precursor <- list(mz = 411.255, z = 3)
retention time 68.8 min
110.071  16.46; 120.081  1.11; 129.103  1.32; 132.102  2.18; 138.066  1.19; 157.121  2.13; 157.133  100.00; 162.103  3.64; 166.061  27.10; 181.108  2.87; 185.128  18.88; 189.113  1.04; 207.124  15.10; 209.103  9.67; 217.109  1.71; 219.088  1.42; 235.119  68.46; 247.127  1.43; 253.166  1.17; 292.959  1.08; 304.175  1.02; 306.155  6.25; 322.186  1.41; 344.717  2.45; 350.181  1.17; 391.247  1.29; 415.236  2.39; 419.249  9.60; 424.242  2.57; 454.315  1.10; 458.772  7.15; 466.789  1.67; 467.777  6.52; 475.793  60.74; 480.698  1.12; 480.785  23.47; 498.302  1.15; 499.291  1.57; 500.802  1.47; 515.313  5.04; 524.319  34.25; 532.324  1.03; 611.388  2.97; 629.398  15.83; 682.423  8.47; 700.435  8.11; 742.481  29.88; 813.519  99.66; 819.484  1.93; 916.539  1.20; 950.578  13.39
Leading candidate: ALPHAILRLDL
Reliability: high
Could also be: none
Chemical formula: C57H98N16O14
Share of listed intensity explained: 81%
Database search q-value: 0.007
Precursor neutral mass: 1230.743 Da
Identified fragments:
110.071  16.46 "immonium H"; 120.081  1.11 "unassigned"; 129.103  1.32 "unassigned"; 132.102  2.18 "y1"; 138.066  1.19 "unassigned"; 157.121  2.13 "unassigned"; 157.133  100.00 "a2"; 162.103  3.64 "unassigned"; 166.061  27.10 "unassigned"; 181.108  2.87 "internal-HA-CO"; 185.128  18.88 "b2"; 189.113  1.04 "unassigned"; 207.124  15.10 "internal-PH-CO"; 209.103  9.67 "internal-HA"; 217.109  1.71 "unassigned"; 219.088  1.42 "unassigned"; 235.119  68.46 "internal-PH"; 247.127  1.43 "y2"; 253.166  1.17 "unassigned"; 292.959  1.08 "unassigned"; 304.175  1.02 "unassigned"; 306.155  6.25 "internal-PHA"; 322.186  1.41 "internal-HAI"; 344.717  2.45 "unassigned"; 350.181  1.17 "unassigned"; 391.247  1.29 "unassigned"; 415.236  2.39 "unassigned"; 419.249  9.60 "unassigned"; 424.242  2.57 "unassigned"; 454.315  1.10 "internal-AILR"; 458.772  7.15 "unassigned"; 466.789  1.67 "y8-H2O^2"; 467.777  6.52 "unassigned"; 475.793  60.74 "y8^2"; 480.698  1.12 "unassigned"; 480.785  23.47 "unassigned"; 498.302  1.15 "y4-H2O"; 499.291  1.57 "y4-NH3"; 500.802  1.47 "unassigned"; 515.313  5.04 "y9-H2O^2"; 524.319  34.25 "y9^2"; 532.324  1.03 "internal-PHAIL"; 611.388  2.97 "y5-H2O"; 629.398  15.83 "y5"; 682.423  8.47 "unassigned"; 700.435  8.11 "unassigned"; 742.481  29.88 "y6"; 813.519  99.66 "y7"; 819.484  1.93 "unassigned"; 916.539  1.20 "unassigned"; 950.578  13.39 "y8"

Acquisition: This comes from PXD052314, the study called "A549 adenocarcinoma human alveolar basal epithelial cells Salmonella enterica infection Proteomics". Species in the dataset: Escherichia coli and Homo sapiens. Prep note: protease digestion skipped. Note that the data were acquired on Orbitrap Exploris 480 with HCD fragmentation.